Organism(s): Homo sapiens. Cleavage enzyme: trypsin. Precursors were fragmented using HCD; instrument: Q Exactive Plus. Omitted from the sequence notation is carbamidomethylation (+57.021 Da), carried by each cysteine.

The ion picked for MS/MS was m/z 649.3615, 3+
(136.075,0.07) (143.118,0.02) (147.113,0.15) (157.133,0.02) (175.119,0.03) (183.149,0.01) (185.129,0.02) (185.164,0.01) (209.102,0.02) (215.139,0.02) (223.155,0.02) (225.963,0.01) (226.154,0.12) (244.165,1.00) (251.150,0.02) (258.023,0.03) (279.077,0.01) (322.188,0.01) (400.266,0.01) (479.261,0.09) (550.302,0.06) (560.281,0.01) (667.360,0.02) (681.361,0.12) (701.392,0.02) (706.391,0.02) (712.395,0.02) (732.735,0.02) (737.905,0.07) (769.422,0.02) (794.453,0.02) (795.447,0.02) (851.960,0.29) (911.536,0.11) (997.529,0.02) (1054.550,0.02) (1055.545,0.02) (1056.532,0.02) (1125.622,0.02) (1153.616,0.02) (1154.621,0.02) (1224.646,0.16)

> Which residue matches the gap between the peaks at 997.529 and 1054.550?
The peaks are 57.021 apart, matching glycine (G) with residue mass 57.021.

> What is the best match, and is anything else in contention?
ALERLEGVEGVAHIIDPK [0.99]

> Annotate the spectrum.
mz,ion
147.113,y1
157.133,a2
185.129,b2
209.102,int. AH
223.155,int. HI-28
226.154,y2-18
244.165,y2
251.150,int. HI
322.188,int. AHI
479.261,int. HIID
681.361,b13(2+)
712.395,b6
737.905,b14(2+)
769.422,b7
794.453,b15(2+)
851.960,b16(2+)
997.529,b9
1054.550,b10
1125.622,a11
1153.616,b11
1154.621,b11 M+1
1224.646,b12